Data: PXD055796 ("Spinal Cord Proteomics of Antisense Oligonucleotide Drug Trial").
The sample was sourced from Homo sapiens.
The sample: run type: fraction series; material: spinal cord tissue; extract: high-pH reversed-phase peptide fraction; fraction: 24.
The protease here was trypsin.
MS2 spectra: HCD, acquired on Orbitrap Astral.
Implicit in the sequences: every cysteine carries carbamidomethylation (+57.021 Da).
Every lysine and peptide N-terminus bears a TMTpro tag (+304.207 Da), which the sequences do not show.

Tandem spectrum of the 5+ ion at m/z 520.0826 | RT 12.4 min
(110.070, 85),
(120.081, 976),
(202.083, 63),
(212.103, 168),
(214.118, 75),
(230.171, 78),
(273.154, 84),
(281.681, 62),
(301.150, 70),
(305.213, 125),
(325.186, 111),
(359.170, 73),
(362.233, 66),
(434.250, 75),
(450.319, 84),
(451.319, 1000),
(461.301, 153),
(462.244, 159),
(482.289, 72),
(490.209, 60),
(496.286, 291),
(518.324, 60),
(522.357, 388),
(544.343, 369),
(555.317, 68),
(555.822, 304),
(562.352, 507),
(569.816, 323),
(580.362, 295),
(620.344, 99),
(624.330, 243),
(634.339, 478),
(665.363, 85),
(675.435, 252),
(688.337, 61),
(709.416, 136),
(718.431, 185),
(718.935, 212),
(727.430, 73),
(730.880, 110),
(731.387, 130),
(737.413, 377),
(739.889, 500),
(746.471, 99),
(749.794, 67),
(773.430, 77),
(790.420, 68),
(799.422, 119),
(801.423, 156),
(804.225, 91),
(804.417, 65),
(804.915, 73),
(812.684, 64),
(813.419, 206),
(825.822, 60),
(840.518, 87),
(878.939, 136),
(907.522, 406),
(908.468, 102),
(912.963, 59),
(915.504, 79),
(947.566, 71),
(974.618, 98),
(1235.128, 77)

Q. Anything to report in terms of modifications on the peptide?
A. Negative.

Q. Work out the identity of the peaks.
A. [(451.319, "y1 +K"), (580.362, "y2 +E"), (727.430, "y3 +F"), (840.518, "y4 +L"), (665.363, "y8++"), (496.286, "b7++"), (569.816, "b8++ +F"), (634.339, "b9++ +E"), (739.889, "b11++ +PN"), (813.419, "b12++ +F"), (878.939, "b13++ +M"), (562.352, "y2-H2O"), (281.681, "y2-H2O++"), (709.416, "y3-H2O"), (730.880, "b11-H2O++"), (804.417, "b12-H2O++"), (804.915, "b12-NH3++"), (212.103, "PN internal"), (359.170, "PNF internal"), (490.209, "PNFM internal"), (120.081, "imm(F)"), (305.213, "whole tag"), (731.387, "b11-H2O++ isotope")]

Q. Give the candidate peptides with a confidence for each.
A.
  YVRPGGGFEPNFMLFEK, 0.99

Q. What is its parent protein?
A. Glutathione peroxidase 1 (GPX1, P07203), residues 98 to 114.